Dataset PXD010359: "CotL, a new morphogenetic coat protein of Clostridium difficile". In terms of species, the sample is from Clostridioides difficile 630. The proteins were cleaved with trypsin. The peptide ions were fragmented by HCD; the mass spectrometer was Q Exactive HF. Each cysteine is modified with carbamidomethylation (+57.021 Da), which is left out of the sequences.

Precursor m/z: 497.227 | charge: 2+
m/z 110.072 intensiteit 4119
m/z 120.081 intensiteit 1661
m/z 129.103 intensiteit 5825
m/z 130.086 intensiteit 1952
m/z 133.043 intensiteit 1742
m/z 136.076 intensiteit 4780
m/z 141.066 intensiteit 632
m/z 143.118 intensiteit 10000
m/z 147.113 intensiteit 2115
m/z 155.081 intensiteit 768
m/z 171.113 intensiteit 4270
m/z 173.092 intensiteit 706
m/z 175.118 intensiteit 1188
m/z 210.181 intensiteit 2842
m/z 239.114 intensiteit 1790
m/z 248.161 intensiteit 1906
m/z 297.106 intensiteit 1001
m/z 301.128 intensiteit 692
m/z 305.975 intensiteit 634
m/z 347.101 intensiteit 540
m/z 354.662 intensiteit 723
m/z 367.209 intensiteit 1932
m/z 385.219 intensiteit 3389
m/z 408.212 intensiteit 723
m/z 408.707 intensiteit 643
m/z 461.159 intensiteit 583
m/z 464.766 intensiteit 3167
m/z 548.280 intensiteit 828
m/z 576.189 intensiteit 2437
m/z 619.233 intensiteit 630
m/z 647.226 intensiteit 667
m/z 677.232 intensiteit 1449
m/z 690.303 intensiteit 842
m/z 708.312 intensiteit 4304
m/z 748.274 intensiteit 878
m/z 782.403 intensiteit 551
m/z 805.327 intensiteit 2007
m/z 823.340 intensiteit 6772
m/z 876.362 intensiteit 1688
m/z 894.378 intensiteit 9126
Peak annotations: 147.113 [y1 +K], 248.161 [y2 +T], 385.219 [y3 +H], 548.280 [y4 +Y], 708.312 [y5 +C], 354.662 [y5 2+], 823.340 [y6 +D], 894.378 [y7 +A], 171.113 [b2 +VA], 129.103 [y1-H2O], 130.086 [y1-NH3], 367.209 [y3-H2O], 690.303 [y5-H2O], 805.327 [y6-H2O], 876.362 [y7-H2O], 143.118 [a2], 239.114 [HT internal], 301.128 [YH internal], 347.101 [ADC internal], 461.159 [CYH internal], 576.189 [DCYH internal], 110.072 [imm(H)], 133.043 [imm(C(cam))], 136.076 [imm(Y)]
Putative IDs:
  VADCYHTK, 99%
Explained intensity: 80%
Cleavages seen: 7 of 7
Protein match: Carbon monoxide dehydrogenase (cooS1, Q189R4)
Location: 337-344
Stretches of unproven order: none